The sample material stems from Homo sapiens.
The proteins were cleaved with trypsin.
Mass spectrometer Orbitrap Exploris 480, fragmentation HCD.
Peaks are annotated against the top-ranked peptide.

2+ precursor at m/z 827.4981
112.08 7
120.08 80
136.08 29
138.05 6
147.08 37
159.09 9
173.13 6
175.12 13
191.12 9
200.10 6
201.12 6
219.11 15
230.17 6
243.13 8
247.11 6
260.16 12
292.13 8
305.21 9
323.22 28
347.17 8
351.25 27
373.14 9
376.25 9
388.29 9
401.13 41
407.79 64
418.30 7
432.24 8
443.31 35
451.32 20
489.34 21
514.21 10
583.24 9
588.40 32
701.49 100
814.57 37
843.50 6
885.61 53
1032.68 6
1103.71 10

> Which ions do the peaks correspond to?
y1 +Q: 147.08
y2 +L: 260.16
b1 +(+304.21)-A: 376.25
b2 +L: 489.34
b3 +V: 588.40
b4 +L: 701.49
b5 +I: 814.57
b6 +A: 885.61
b7 +F: 1032.68
b8 +A: 1103.71
y2-NH3: 243.13
internal-AF-CO: 191.12
internal-AQ: 200.10
internal-AF: 219.11
internal-QY: 292.13
internal-FAQ: 347.17
F immonium: 120.08
Y immonium: 136.08
tag ion: 305.21

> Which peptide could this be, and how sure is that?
{"(+304.21)-ALVLIAFAQYLQ": "99%"}

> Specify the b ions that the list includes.
b1, b2, b3, b4, b5, b6, b7 and b8.

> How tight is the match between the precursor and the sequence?
m/z calculated: 827.4986. Resulting error: -0.6 ppm.